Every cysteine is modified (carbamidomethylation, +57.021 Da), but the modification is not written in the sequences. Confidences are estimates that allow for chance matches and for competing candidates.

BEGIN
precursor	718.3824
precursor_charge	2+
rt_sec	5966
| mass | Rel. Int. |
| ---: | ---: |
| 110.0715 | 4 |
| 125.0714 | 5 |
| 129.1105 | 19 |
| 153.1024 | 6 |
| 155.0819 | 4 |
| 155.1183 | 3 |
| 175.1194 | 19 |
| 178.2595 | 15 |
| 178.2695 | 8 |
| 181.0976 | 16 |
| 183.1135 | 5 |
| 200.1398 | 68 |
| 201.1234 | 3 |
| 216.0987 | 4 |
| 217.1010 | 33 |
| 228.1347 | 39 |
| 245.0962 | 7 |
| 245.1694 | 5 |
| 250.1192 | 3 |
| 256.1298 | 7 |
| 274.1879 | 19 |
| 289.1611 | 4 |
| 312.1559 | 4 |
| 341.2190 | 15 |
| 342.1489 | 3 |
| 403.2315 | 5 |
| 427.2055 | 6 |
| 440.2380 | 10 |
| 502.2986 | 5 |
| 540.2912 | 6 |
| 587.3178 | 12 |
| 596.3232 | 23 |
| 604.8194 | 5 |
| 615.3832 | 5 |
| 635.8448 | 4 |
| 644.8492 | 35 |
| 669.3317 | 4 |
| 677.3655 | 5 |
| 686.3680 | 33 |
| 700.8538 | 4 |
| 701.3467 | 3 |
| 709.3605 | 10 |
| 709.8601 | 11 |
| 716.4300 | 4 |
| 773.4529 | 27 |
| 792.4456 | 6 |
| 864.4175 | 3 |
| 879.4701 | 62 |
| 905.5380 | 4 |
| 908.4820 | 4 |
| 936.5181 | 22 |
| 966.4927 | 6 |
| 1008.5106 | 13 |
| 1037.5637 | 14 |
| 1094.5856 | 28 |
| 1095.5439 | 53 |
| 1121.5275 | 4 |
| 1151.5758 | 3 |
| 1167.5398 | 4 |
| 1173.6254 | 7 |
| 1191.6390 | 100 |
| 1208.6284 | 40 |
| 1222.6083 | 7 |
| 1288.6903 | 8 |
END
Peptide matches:
1. NILSEPLEIHDR (99%)
PTMs: none; Elemental formula: C62H102N18O21; Monoisotopic mass: 1434.7467 Da; Error: +2.5 ppm; Bond coverage: 8 of 11; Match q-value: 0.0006; Source protein: Probable oligopeptide ABC transporter, ATP-binding protein (RHE_PE00042, Q2K035); Position in protein: 422-433; Residues the ladder does not order: N1-I2, P6-L7, H10-D11
Annotated peaks: 110.0715: immonium H | 175.1194: y1 | 200.1398: a2 | 228.1347: b2 | 341.2190: b3 | 427.2055: y3 | 440.2380: y7(2+) | 540.2912: y4 | 604.8194: y10(2+) | 669.3317: y5 | 879.4701: y7 | 1008.5106: y8 | 1095.5439: y9 | 1208.6284: y10
Probably co-isolated: M[+15.9949]PPGTYGTIVEVR, 2+, precursor 718.37. Ions: 245.0962: b2 | 274.1879: y2 | 342.1489: b3 | 403.2315: y3 | 502.2986: y4 | 615.3832: y5 | 716.4300: y6 | 773.4529: y7 | 936.5181: y8 | 1037.5637: y9 | 1094.5856: y10 | 1191.6390: y11 | 1288.6903: y12

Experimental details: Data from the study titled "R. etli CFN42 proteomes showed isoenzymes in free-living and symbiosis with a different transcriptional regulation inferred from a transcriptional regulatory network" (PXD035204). Biological source: Rhizobium etli CFN 42. Recorded for this sample: strain: CFN42; material: free-living cells; setting: free-living culture; time: 6 h growth; medium: minimal medium with ammonium chloride and succinate. Digestion protease: trypsin. These are HCD spectra acquired on LTQ.